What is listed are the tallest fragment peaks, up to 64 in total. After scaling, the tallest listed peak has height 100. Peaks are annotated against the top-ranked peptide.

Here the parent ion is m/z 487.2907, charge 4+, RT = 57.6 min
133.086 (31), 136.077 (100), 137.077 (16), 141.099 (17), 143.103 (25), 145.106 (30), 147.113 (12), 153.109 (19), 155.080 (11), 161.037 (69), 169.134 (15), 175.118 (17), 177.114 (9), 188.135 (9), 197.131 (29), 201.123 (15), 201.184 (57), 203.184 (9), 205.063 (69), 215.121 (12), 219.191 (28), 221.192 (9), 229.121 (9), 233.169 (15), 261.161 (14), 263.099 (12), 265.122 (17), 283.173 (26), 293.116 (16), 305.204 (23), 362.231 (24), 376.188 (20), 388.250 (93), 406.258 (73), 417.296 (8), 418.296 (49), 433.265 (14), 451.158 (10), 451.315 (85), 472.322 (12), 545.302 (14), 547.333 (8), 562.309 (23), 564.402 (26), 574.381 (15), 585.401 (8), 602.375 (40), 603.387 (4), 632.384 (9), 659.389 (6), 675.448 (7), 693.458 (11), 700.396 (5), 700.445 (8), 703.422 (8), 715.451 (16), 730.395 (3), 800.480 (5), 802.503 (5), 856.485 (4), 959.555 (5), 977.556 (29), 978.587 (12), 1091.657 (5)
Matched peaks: imm. Y (136.08); internal LFD (376.19); b1 (406.26); y1 (451.32); y2 (564.40); a3 (574.38); b3 (602.38); b6-H2O (959.56); b6 (977.56)
Hits:
1) (itraq8)-TPVLFDIYEIK(itraq8) [0.99]
Modified residues: an iTRAQ 8-plex tag on the N-terminus and an iTRAQ 8-plex tag on K11
Chemical formula: C79[13C]14H148N18[15N]2O24
Matched intensity: 28%
Bond coverage: 5 of 10
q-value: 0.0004
Protein match: Annexin A11 (ANXA11, P50995)
Location: 272-282
Organism: Homo sapiens
Neutral mass: 1945.134 Da

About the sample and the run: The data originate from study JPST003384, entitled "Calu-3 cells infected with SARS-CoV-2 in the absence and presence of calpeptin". The sample was prepared from Homo sapiens. Sample conditions: strain: Calu-3; material: cells. Cleaved with trypsin. Instrument of acquisition: TripleTOF 5600.